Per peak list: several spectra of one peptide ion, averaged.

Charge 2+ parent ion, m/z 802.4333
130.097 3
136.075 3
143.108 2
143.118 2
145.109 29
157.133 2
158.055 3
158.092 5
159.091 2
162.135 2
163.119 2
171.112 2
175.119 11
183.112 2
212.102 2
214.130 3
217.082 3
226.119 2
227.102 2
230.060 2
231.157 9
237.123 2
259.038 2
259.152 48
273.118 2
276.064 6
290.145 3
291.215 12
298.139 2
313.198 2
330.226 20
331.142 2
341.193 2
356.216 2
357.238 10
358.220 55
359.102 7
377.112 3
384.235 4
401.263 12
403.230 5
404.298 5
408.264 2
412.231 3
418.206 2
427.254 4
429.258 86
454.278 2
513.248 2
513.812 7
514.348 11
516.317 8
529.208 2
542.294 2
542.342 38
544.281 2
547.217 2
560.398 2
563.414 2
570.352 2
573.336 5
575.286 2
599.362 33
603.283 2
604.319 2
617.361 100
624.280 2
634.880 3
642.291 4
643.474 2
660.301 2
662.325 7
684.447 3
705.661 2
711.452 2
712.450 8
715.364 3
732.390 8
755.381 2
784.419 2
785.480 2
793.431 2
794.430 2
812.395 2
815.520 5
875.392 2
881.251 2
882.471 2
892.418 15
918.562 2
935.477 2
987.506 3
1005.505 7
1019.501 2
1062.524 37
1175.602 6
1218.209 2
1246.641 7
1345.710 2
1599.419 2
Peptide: [iTRAQ4plex]-NVAIGIC[Carbamidomethyl]DTLIDR
Conf.: 99%
Elemental formula: C65[13C]3H118N19[15N]O22S; Intensity explained: 79%
Annotated peaks:
mz,ion
143.118,int(VA-CO)
145.109,intact tag
158.092,y1-NH3+
171.112,int(VA)
175.119,y1+
217.082,int(DT)
231.157,a1+
259.152,b1+
273.118,y2-NH3+
276.064,int(C[Carbamidomethyl]D)
290.145,y2+
330.226,a2+
331.142,int(GIC[Carbamidomethyl])
341.193,b2-NH3+
358.220,b2+
359.102,int(C[Carbamidomethyl]DT-H2O)
377.112,int(C[Carbamidomethyl]DT)
401.263,a3+
403.230,y3+
412.231,b3-NH3+
429.258,b3+
514.348,a4+
516.317,y4+
542.342,b4+
599.362,b5+
617.361,y5+
684.447,a6+
712.450,b6+
715.364,y6-NH3+
732.390,y6+
793.431,p-H2O++
875.392,y7-NH3+
892.418,y7+
987.506,b8+
1005.505,y8+
1062.524,y9+
1175.602,y10+
1246.641,y11+
1345.710,y12+

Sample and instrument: Taxonomy: Plasmodium falciparum. These are HCD spectra.